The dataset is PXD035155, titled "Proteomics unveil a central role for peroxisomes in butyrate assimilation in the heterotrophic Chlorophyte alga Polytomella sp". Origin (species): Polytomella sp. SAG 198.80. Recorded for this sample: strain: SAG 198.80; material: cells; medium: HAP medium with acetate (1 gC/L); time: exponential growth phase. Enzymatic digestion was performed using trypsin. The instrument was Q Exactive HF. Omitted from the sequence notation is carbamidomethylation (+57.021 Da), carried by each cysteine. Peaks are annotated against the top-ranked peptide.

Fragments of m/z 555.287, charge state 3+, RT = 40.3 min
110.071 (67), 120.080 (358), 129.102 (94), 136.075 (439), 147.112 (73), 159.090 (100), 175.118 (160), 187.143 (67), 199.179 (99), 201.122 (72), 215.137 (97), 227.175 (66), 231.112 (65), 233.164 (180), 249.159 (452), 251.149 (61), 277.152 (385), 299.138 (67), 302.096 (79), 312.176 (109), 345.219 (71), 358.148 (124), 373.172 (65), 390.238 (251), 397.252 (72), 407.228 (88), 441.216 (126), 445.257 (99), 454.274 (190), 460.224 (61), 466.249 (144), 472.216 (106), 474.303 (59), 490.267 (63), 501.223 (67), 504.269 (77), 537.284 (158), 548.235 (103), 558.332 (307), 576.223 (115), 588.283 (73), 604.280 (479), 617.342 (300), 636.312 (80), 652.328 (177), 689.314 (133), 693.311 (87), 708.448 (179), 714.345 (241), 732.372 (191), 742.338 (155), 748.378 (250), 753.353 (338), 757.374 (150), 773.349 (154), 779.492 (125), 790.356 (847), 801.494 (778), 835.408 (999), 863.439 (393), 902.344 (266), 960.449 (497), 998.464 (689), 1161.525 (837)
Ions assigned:
147.11 y1 +K
397.25 y3 +HI
454.27 y4 +G
617.34 y5 +Y
748.38 y6 +M
835.41 y7 +S
998.46 y8 +Y
1161.53 y9 +Y
277.15 b2 +IY
390.24 b3 +I
129.10 y1-18
249.16 a2
358.15 internal YGH
110.07 immonium H
136.08 immonium Y
Putative peptide: IYIIYYSMYGHIK
Reliability: 0.99
PTMs: none
Calculated mass: 1662.8480 Da
Intensity explained: 38%
Backbone bonds with an ion: 10 of 12
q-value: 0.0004
Protein: NAD(P)H dehydrogenase (quinone) (PPAR00522_LOCUS15298, A0A7S0V6V8)
Position in protein: 5-17